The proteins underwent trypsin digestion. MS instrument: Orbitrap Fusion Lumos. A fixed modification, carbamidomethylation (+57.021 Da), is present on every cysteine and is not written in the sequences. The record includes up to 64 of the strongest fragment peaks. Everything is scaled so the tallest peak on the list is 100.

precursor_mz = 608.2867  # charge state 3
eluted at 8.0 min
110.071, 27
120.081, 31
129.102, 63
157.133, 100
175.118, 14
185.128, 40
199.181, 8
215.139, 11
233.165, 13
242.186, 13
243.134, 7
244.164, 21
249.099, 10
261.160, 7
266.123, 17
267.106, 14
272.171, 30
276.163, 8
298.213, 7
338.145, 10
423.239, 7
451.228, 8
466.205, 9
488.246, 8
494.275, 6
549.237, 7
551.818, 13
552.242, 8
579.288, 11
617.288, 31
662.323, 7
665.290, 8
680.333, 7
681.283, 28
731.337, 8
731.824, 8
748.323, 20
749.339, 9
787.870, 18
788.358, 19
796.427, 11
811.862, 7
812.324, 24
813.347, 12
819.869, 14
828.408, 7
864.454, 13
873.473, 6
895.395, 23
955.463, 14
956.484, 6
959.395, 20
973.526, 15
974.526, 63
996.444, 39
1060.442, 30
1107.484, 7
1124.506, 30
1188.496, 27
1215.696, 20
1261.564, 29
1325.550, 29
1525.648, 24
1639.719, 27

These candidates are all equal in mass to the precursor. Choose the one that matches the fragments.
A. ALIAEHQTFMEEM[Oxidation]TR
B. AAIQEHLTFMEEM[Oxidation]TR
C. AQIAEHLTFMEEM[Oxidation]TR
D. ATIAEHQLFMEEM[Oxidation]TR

Best fit: A
Count of matched b and y ions: 14 for A, 8 for B, 8 for C and 7 for D.

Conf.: near certain
Matched peaks: 110.071 is imm H; 120.081 is imm F; 157.133 is a2+; 175.118 is y1+; 185.128 is b2+; 276.163 is y2+; 298.213 is b3+; 338.145 is AEH internal; 451.228 is IAEH internal; 466.205 is AEHQ internal; 488.246 is y4-CH4SO+; 552.242 is y4+; 617.288 is y5-CH4SO+; 681.283 is y5+; 748.323 is y6-CH4SO+; 812.324 is y6+; 819.869 is y13++; 864.454 is b8+; 895.395 is y7-CH4SO+; 959.395 is y7+; 996.444 is y8-CH4SO+; 1060.442 is y8+; 1124.506 is y9-CH4SO+; 1188.496 is y9+; 1261.564 is y10-CH4SO+; 1325.550 is y10+; 1525.648 is y12+